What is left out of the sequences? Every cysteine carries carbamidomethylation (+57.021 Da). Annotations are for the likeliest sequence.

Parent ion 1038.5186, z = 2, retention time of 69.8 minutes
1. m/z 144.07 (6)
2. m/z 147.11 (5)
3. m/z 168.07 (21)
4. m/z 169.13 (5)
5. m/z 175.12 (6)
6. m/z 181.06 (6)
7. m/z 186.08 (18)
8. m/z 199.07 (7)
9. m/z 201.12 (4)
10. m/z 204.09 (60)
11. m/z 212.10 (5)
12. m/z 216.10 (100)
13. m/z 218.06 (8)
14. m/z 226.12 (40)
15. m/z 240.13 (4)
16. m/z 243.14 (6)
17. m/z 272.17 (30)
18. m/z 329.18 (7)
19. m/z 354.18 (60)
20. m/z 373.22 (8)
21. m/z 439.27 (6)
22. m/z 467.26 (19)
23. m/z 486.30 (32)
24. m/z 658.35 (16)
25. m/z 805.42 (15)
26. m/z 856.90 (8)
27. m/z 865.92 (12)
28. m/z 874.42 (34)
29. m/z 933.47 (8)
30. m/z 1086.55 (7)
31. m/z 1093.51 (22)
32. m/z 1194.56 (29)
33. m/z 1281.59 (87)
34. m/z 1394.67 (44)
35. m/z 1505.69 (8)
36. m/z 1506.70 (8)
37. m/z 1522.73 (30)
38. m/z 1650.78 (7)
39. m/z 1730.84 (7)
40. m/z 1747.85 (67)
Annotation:
175.12  y1 +R
272.17  y2 +P
373.22  y3 +T
486.30  y4 +L
658.35  y6 +GD
805.42  y7 +F
933.47  y8 +Q
1093.51  y9 +C
1194.56  y10 +T
1281.59  y11 +S
1394.67  y12 +L
1522.73  y13 +Q
1650.78  y14 +Q
1747.85  y15 +P
874.42  y15^2+
216.10  b2 +SQ
329.18  b3 +I
1505.69  y13-NH3
1730.84  y15-NH3
865.92  y15-NH3^2+
199.07  b2-NH3
201.12  int LS
226.12  int PQ
354.18  int PQQ
467.26  int QIPQ
1506.70  y13-NH3 M+1
Sequences that fit:
#1 SQIPQQLSTCQFGDLTPR, 90%
PTMs: only the fixed ones | Calculated mass: 2075.0106 Da | Precursor error: +5.8 ppm | Backbone bonds with an ion: 15 of 17 | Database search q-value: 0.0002 | Protein's organism: Dreissena polymorpha | Measured neutral mass: 2075.023 Da | Order taken from the database: S1-Q2, G13-D14

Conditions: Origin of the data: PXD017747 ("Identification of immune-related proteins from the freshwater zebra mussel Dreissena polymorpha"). Sample origin: Dreissena polymorpha. Digestion protease: trypsin. Measurements were performed with Q Exactive HF as the instrument.